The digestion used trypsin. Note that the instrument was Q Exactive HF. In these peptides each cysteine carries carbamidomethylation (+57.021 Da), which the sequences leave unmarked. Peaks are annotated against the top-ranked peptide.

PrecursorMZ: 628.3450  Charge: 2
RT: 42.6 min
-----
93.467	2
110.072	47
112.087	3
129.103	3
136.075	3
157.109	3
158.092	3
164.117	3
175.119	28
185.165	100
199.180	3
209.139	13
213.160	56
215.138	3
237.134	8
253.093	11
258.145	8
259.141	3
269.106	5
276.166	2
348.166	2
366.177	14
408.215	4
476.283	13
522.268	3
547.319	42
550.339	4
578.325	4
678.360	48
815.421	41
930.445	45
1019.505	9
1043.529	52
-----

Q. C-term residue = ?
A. Arginine, symbol R.

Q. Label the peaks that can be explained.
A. y1 +R (175.119), y2 +T (276.166), y4 +SL (476.283), y5 +A (547.319), y6 +M (678.360), y7 +H (815.421), y7^2+ (408.215), y8 +D (930.445), y9 +L (1043.529), y9^2+ (522.268), b2 +VI (213.160), b5 +LDH (578.325), y1-18 (157.109), y1-17 (158.092), y2-17 (259.141), a2 (185.165), internal LT (215.138), internal DH (253.093), internal HM (269.106), internal LDH (366.177), imm H (110.072), imm R-17 (112.087)

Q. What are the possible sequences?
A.
#1 VILDHMASLTR (0.99)

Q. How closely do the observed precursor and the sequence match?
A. The theoretical m/z is 628.3450, which gives an error of 0.0 ppm.

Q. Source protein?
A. ABC transporter ATP-binding protein (MTE01_21040, A0A4Y3QMI3, Microbacterium testaceum), residues 198 to 208 (shared; other genes: 3).